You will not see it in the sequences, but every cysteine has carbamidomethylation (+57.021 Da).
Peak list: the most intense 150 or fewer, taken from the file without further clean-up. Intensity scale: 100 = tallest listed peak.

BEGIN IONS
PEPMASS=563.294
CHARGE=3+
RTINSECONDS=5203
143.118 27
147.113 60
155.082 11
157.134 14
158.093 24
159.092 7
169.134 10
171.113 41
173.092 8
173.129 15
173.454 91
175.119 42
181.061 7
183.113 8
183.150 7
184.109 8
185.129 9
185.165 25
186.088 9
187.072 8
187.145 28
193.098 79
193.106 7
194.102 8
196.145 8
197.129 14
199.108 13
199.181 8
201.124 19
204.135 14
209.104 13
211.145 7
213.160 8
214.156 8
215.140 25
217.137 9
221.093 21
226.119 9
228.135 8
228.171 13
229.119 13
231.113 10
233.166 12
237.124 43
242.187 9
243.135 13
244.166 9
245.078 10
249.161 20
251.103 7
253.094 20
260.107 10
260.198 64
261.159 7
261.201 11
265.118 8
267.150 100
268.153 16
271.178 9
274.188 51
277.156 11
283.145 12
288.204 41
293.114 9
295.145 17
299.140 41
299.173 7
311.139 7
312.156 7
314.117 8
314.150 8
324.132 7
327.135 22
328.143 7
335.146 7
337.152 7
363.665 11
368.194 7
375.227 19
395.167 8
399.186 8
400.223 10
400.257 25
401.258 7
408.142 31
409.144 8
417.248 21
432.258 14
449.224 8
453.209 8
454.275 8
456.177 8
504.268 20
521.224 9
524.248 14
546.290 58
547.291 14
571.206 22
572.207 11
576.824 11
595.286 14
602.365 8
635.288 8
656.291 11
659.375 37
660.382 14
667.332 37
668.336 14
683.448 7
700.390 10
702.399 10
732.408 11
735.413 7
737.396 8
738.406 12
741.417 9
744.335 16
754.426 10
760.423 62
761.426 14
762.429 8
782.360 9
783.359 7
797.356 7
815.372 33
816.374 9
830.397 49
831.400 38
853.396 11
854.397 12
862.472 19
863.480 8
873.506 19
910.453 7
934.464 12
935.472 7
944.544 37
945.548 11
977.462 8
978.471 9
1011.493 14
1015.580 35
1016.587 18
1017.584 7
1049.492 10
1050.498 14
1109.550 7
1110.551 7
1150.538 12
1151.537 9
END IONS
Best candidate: GYTVDHAAITLEELR (confidence 0.99)
Mods: none
Chemical formula: C74H118N20O25
Matched intensity: 29%
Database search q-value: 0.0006
Protein match: L-erythro-3,5-diaminohexanoate dehydrogenase (kdd, Q8RHX3)
Species: Fusobacterium nucleatum
Specificity: one end was not made by the enzyme
Order taken from the database: G1-Y2, T3-D5
Explained peaks:
y1	175.12
y2	288.20
y3	417.25
y4	546.29
y5	659.38
y6	760.42
y7	873.51
y8	944.54
y9	1015.58
y10^2	576.82
b2	221.09
b6^2	337.15
b7	744.34
b8	815.37
y1-NH3	158.09
y2-NH3	271.18
y3-NH3	400.22
b6-H2O^2	328.14
b7-H2O^2	363.67
b8-H2O	797.36
b8-H2O^2	399.19
b9-H2O	910.45
b10-H2O	1011.49
a2	193.10
int DHA	324.13
int DHAA	395.17
int TVDH	453.21
a2 isotope	194.10
y4 isotope	547.29
y5 isotope	660.38
y6 isotope	761.43
y6 2nd isotope	762.43
b8 isotope	816.37
y8 isotope	945.55
y9 isotope	1016.59
y9 2nd isotope	1017.58

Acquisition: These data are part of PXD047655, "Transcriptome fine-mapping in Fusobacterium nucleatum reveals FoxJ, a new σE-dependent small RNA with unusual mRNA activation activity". The specimen is from Fusobacterium nucleatum subsp. nucleatum ATCC 23726. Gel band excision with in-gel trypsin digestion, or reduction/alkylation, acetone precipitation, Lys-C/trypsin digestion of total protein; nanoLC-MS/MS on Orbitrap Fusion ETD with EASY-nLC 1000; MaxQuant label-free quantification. Conditions of this sample: strain: ATCC 23726; material: cells; genome: NZ_CP028109.1. Proteolytic enzyme: trypsin. Fragment spectra were generated by HCD and measured on Orbitrap Fusion.